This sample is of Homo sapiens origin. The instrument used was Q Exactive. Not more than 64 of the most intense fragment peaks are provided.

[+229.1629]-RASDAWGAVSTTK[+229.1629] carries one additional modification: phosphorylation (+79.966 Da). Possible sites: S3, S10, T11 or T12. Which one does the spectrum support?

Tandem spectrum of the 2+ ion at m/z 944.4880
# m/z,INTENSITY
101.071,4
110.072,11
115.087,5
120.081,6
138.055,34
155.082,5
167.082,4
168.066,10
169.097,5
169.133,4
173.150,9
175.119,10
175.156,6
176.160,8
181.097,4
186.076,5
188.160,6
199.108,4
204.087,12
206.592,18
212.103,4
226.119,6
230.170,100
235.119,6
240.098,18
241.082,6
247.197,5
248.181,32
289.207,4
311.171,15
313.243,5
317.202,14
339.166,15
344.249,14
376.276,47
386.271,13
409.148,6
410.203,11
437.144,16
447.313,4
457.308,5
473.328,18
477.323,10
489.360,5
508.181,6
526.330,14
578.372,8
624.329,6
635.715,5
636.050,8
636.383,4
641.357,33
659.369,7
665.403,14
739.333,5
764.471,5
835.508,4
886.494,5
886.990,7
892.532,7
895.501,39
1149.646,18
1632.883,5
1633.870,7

Position of the modification: S3. Written out: [+229.1629]-RAS[+79.9663]DAWGAVSTTK[+229.1629]. With the modification on S3 there is a fit to y4 at 665.403, y7 at 892.532 and y9 at 1149.646; with it on S10 there is not. It is S3, and not T11, that fits y3 at 578.372, y4 at 665.403 and y9 at 1149.646. y2 at 477.323, y4 at 665.403 and y9 at 1149.646 can be explained by S3 but not by T12.

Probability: 99%
Ion assignments: 376.276 (y1 +K[+229.1629]); 477.323 (y2 +T); 578.372 (y3 +T); 665.403 (y4 +S); 764.471 (y5 +V); 835.508 (y6 +A); 892.532 (y7 +G); 1149.646 (y9 +AW); 386.271 (b1 +[+229.1629]-R); 457.308 (b2 +A); 739.333 (b4 +S[+79.9663]D); 526.330 (b3-H3PO4); 641.357 (b4-H3PO4); 895.501 (parent-H3PO4^2); 230.170 (cleaved tag)